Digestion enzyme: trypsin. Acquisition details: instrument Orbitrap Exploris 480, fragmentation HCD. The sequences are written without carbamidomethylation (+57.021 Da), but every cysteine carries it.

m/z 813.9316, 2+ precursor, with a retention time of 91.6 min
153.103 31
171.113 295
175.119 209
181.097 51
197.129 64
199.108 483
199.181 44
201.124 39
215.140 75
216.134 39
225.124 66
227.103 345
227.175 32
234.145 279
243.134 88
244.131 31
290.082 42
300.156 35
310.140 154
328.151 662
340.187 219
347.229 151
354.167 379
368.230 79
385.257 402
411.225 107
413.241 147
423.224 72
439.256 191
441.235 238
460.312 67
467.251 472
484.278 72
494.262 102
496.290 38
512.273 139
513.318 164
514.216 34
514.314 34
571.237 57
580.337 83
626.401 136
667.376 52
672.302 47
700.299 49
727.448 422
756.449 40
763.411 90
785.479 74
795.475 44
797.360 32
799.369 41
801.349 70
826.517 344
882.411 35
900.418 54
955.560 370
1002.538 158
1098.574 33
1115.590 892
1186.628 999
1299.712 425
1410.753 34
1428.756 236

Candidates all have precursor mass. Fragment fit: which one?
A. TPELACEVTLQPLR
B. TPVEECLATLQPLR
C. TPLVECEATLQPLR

Answer: A, TPELACEVTLQPLR. Matched b and y ions: 19 for A, 9 for B and 9 for C.

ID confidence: 0.99
Fragment assignments: 175.119 is y1 | 385.257 is y3 | 513.318 is y4 | 626.401 is y5 | 727.448 is y6 | 826.517 is y7 | 955.560 is y8 | 1115.590 is y9 | 1186.628 is y10 | 1299.712 is y11 | 1428.756 is y12 | 763.411 is y13++ | 199.108 is b2 | 328.151 is b3 | 441.235 is b4 | 512.273 is b5 | 672.302 is b6 | 801.349 is b7 | 900.418 is b8 | 368.230 is y3-NH3 | 496.290 is y4-NH3 | 1098.574 is y9-NH3 | 1410.753 is y12-H2O | 181.097 is b2-H2O | 310.140 is b3-H2O | 423.224 is b4-H2O | 494.262 is b5-H2O | 882.411 is b8-H2O | 171.113 is a2 | 300.156 is a3 | 413.241 is a4 | 484.278 is a5 | 197.129 is internal TL-H2O | 201.124 is internal VT | 215.140 is internal TL | 225.124 is internal EL-H2O | 227.103 is internal PE | 243.134 is internal EL | 290.082 is internal CE | 340.187 is internal PEL | 411.225 is internal PELA | 700.299 is internal PELACE